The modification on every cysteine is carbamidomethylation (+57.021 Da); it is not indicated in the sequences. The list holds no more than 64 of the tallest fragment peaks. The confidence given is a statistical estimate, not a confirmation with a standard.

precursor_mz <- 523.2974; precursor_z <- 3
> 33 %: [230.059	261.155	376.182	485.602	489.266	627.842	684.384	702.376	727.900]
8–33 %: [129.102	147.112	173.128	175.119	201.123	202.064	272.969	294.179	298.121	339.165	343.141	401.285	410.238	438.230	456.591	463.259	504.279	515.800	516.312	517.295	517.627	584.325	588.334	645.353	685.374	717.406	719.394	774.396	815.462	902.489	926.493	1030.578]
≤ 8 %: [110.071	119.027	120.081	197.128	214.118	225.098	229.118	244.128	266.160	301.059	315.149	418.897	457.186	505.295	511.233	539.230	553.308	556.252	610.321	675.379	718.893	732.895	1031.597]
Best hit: LSLSHKKEEDLLR (0.99)
Molecular formula: C68H118N20O22 | Calculated monoisotopic mass: 1566.8730 Da | Backbone bonds with an ion: 11 of 12 | Neutral mass: 1566.870 Da
Peaks accounted for: {"110.071": "immonium H", "173.128": "a2", "175.119": "y1", "201.123": "b2", "401.285": "y3", "418.897": "y10+++", "456.591": "y11+++", "485.602": "y12+++", "515.800": "y8++", "516.312": "y4", "517.295": "prec-H2O+++", "517.627": "prec-H2O+++ M+1", "584.325": "y9++", "627.842": "y10++", "645.353": "y5", "675.379": "y11-H2O++", "684.384": "y11++", "718.893": "y12-H2O++", "719.394": "y12-H2O++ M+1", "727.900": "y12++", "774.396": "y6", "902.489": "y7", "1030.578": "y8"}

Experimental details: Material from Homo sapiens was analysed. Method used for fragmentation: HCD.